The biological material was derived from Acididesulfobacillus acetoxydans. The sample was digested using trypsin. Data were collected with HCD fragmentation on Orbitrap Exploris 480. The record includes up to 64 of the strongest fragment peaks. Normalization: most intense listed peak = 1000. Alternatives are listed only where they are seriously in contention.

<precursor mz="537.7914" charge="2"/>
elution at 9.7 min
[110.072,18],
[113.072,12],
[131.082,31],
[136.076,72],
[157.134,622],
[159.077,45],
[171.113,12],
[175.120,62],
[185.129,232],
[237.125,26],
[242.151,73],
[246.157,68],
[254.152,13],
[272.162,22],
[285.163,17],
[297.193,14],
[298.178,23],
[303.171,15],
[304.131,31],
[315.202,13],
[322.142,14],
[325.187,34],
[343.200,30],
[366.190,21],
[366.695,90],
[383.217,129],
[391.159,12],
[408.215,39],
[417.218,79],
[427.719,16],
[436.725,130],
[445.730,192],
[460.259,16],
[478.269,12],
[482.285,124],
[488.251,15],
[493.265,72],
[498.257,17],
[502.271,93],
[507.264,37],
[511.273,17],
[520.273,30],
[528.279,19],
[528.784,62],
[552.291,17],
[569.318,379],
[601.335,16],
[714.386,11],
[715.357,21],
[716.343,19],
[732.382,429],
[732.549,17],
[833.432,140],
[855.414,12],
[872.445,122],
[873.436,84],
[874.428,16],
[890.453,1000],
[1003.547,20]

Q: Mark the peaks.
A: y1 +R at 175.120; y2 +A at 246.157; y3 +H at 383.217; y4 +V at 482.285; y5 +S at 569.318; y5^2+ at 285.163; y6 +Y at 732.382; y6^2+ at 366.695; y7 +T at 833.432; y7^2+ at 417.218; y8 +G at 890.453; y8^2+ at 445.730; y9^2+ +L at 502.271; b2 +AL at 185.129; b3 +G at 242.151; b4 +T at 343.200; y3-17 at 366.190; y5-17 at 552.291; y6-17 at 715.357; y7-18^2+ at 408.215; y8-18 at 872.445; y8-18^2+ at 436.725; y9-18^2+ at 493.265; b4-18 at 325.187; b5-18 at 488.251; a2 at 157.134; a4 at 315.202; parent-18^2+ at 528.784; GT-28 internal at 131.082; GT internal at 159.077; LG internal at 171.113; LGT-18 internal at 254.152; LGT internal at 272.162; GTY-18 internal at 304.131; GTY internal at 322.142; imm. H at 110.072; imm. Y at 136.076

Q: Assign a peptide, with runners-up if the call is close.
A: ALGTYSVHAR
Match confidence: high

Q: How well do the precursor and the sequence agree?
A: The calculated m/z comes out at 537.7882, for an error of +6.0 ppm.

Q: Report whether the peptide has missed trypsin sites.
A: No missed sites.

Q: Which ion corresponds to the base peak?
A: It is y8 at m/z 890.453: the last 8 residues (GTYSVHAR), charge 1+.

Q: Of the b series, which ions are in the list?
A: b2, b3 and b4.